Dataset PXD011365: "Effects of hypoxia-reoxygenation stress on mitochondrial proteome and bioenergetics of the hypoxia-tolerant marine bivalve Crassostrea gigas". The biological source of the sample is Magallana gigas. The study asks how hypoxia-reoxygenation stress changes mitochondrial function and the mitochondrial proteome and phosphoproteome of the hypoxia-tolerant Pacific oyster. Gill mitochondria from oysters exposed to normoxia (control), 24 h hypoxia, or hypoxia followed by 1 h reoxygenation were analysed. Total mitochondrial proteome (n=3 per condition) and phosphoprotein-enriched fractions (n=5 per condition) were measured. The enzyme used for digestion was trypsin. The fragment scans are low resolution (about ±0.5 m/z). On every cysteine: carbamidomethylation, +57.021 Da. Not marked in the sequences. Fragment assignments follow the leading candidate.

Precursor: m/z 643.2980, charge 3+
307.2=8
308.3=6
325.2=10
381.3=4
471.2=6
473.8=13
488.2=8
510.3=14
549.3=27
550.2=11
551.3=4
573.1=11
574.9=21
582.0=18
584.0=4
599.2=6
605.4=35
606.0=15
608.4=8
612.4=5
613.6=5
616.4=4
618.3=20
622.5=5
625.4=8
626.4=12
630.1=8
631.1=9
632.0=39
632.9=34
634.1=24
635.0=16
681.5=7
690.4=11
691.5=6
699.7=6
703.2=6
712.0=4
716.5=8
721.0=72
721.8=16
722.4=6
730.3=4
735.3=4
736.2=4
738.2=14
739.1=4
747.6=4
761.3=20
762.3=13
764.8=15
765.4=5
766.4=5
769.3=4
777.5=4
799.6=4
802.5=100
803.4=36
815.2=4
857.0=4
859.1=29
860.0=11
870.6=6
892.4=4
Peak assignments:
549.3	y4
761.3	y6 +PD
473.8	y8²⁺ +GK
582.0	y10²⁺ +SE
721.0	y12²⁺ +YD
802.5	y13²⁺ +Y
859.1	y14²⁺ +L
605.4	y15³⁺ +P
325.2	b3 +NPL
488.2	b4 +Y
690.4	b12²⁺
307.2	b3-H2O
471.2	b4-NH3
550.2	y4 13C
First choice: NPLYYDSEGKPDPNYR
Confidence: very strong, 99%
Could also be: none close
PTMs: none; Elemental formula: C86H122N22O29; Calculated mass: 1926.8748 Da; Share of listed intensity explained: 43%; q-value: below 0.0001; Precursor neutral mass: 1926.872 Da